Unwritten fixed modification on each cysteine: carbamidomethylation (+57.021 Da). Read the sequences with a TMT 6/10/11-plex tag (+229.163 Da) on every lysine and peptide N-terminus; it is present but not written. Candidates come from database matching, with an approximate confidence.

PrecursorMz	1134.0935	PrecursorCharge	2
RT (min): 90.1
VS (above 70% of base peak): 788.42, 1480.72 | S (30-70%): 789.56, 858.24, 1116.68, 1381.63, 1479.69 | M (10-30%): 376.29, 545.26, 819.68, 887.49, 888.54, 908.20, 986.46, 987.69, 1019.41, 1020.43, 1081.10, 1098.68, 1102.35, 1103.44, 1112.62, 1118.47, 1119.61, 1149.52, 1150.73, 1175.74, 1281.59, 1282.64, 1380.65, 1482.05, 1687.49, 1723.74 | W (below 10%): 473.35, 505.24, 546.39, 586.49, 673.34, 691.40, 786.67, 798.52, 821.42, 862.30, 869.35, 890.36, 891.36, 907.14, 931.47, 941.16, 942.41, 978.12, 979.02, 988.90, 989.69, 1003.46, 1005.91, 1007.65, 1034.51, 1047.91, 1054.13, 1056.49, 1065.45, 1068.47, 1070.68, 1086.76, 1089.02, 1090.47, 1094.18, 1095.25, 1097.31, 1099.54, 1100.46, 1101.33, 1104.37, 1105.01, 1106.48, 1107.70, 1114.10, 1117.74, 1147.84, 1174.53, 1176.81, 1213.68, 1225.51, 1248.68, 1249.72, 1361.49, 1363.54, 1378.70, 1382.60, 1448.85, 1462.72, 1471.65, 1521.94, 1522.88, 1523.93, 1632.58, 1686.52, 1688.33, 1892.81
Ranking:
- SLDCNAEVYVVPWEK | 0.99
Mods: only the fixed ones
Formula: C97[13C]8H161N21[15N]2O30S
Theoretical neutral mass: 2266.1710 Da
Matched intensity: 30%
Bond coverage: 11 of 14
Residues the ladder does not order: S1-D3, C4-N5
Marked peaks:
- y1, 376.29
- y2, 505.24
- b3, 545.26
- b3 M+1, 546.39
- y3-18, 673.34
- y3, 691.40
- y4, 788.42
- a6, 862.30
- y5, 887.49
- b6, 890.36
- b6 M+1, 891.36
- y6, 986.46
- b7, 1019.41
- a8, 1090.47
- b8-18, 1100.46
- b8, 1118.47
- y7, 1149.52
- y8, 1248.68
- b9, 1281.59
- b10-17, 1363.54
- b10, 1380.65
- y10, 1448.85
- b11-17, 1462.72
- b11, 1479.69

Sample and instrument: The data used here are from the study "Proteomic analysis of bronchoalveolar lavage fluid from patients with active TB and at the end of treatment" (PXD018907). The biological material was derived from Homo sapiens. The digestion used trypsin. Setup: Orbitrap Fusion Lumos, CID. Fragment masses are of low resolution, good to about 0.5 m/z.